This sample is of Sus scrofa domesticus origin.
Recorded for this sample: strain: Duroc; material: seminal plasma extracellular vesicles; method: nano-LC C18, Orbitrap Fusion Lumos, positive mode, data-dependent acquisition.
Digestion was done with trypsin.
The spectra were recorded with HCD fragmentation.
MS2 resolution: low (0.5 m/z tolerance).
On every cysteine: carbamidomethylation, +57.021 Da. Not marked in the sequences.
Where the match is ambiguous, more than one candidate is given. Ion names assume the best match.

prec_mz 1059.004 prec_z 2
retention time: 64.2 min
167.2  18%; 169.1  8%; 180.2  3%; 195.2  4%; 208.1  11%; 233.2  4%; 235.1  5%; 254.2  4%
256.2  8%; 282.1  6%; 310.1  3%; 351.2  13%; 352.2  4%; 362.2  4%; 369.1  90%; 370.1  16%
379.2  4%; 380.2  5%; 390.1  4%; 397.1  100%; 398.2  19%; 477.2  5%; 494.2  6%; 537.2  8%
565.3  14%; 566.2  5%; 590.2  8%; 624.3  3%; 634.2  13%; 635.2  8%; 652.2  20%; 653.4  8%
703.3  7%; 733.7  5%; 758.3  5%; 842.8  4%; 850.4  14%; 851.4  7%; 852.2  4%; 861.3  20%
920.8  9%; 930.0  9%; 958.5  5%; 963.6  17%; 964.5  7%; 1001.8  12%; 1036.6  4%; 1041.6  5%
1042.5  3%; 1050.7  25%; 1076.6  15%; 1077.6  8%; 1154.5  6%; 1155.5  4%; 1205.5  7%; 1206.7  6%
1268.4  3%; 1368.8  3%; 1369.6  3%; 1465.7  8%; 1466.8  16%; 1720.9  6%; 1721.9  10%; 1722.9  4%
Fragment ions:
369.1	a4
379.2	b4-H2O
397.1	b4
398.2	b4 13C
477.2	b5-NH3
494.2	b5
537.2	a6
565.3	b6
566.2	b6 13C
590.2	y5
624.3	a7
634.2	b7-H2O
652.2	b7
653.4	b7 13C
703.3	y6
850.4	y7
851.4	y7 13C
861.3	y15²⁺
963.6	y8
964.5	y8 13C
1001.8	y18²⁺
1041.6	b10
1042.5	b10 13C
1076.6	y9
1077.6	y9 13C
1154.5	b11
1155.5	b11 13C
1205.5	y10
1206.7	y10 13C
1368.8	y11
1369.6	y11 13C
1465.7	y12
1720.9	y15
Potential peptides:
  DSGHPASPYEIIFLRDS[Formyl]QG (0.85)
Mods: formylation on S17 | Molecular formula: C93H137N25O32 | Backbone bonds with an ion: 12 of 18 | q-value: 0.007 | Residues whose order the peaks leave open: S2-H4, R15-G19